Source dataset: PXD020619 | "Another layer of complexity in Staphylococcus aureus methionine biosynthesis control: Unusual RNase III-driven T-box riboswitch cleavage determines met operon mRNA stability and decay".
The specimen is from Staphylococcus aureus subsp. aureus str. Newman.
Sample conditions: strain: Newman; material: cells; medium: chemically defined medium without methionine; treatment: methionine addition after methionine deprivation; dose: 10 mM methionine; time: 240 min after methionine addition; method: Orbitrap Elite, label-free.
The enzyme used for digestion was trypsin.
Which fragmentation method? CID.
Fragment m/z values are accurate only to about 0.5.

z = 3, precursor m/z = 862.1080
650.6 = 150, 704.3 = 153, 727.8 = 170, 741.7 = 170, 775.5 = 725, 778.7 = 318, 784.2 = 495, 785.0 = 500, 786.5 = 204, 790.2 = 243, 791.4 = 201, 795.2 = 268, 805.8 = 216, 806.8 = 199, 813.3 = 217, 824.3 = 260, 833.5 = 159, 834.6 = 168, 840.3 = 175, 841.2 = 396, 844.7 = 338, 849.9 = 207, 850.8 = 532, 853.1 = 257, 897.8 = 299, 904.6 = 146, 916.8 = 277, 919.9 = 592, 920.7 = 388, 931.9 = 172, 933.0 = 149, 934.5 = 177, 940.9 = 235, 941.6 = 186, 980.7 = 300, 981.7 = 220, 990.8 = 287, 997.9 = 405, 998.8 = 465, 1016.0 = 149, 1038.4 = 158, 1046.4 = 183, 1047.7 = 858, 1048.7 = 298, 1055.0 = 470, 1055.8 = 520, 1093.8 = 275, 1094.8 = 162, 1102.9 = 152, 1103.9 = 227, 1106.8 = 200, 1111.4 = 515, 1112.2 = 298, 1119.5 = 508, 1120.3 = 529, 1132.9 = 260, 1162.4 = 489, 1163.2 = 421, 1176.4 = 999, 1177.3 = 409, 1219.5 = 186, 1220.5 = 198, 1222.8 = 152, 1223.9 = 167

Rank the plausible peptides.
NFTKDNTVDDVIELSDKLYNLK (99%)

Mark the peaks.
y5 = 650.6 | y6 = 778.7 | y8 = 980.7 | y9 = 1093.8 | y10 = 1222.8 | y18++ = 1047.7 | y20++ = 1162.4 | y20+++ or y13++ = 775.5 | y8 isotope = 981.7 | y9 isotope = 1094.8

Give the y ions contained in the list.
y5, y6, y8, y9, y10, y18 and y20.

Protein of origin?
Uncharacterized protein (NWMN_1398, A0A0H3KCU1), residues 249 to 270.

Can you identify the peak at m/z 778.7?
m/z 778.7 is identified as y6, representing the last 6 residues (KLYNLK), charge 1+.

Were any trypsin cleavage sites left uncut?
The peptide has 2, after K4 and K17.